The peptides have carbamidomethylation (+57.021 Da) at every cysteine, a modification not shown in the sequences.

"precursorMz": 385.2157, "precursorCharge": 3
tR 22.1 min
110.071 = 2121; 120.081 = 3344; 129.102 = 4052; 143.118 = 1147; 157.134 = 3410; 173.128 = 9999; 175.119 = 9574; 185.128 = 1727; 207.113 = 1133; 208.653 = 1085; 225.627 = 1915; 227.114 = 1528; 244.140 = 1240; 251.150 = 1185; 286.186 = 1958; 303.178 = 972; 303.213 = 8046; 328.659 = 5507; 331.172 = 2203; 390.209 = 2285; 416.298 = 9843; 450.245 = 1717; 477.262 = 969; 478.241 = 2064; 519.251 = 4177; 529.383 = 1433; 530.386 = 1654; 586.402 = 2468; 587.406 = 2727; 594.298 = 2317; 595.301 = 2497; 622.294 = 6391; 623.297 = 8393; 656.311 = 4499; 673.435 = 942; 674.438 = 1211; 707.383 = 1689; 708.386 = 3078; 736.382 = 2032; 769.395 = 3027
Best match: TVAILHESQR, near certain, 99%
Modified residues: none | Elemental formula: C49H84N16O16 | Explained intensity: 34% | Precursor neutral mass: 1152.625 Da
Marked peaks:
ion	m/z
H immonium	110.071
a2	173.128
y1	175.119
y2	303.178
y5++	328.659
y3	390.209
y8++	477.262
y4	519.251
y5	656.311
y6	769.395
Another precursor seems to contribute: SRSFSGLIKR, charge 3, m/z 384.23; its peaks: b2 244.140, y2 303.213, b3 331.172, y3 416.298, b4 478.241, y4 529.383, y5 586.402, b6 622.294, y6 673.435

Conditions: The sample: run type: standard. How were the ions fragmented? By HCD. Origin: chemical peptide synthesis.